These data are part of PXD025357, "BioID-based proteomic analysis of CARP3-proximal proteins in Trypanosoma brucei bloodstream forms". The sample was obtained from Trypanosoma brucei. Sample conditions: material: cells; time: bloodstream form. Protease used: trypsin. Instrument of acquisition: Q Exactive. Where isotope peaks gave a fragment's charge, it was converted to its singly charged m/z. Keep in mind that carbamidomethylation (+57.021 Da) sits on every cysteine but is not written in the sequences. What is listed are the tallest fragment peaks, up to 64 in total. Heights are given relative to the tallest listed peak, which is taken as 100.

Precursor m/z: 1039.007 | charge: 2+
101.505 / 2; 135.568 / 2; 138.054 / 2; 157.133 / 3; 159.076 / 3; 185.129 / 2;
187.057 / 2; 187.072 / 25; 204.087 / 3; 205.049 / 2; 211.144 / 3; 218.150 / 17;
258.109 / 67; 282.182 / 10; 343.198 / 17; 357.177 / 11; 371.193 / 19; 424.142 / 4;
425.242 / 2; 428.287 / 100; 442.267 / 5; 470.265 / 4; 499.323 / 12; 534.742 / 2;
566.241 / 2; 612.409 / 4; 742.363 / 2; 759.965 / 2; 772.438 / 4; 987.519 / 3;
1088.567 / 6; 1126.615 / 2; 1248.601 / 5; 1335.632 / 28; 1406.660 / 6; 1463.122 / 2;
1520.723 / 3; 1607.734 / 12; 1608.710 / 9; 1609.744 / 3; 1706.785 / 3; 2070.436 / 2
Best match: GEAIVSNASCTTNCLAPLAK 99%
PTMs: only the fixed ones; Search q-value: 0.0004; Protein match: Glyceraldehyde-3-phosphate dehydrogenase, cytosolic (P10097); Taxon: Trypanosoma brucei; Observed mass: 2075.999 Da
Fragment ions: 428.287 is y4, 258.109 is b3, 1335.632 is y12, 187.072 is b2, 371.193 is b4, 343.198 is a4, 218.150 is y2, 1607.734 is y15, 499.323 is y5, 282.182 is int LAP, 1088.567 is y10, 1406.660 is y13, 1248.601 is y11, 442.267 is a5, 772.438 is y7, 612.409 is y6, 470.265 is b5, 1520.723 is y14, 157.133 is int AI-CO, 159.076 is a2, 211.144 is int PL, 987.519 is y9, 742.363 is b8, 185.129 is int AI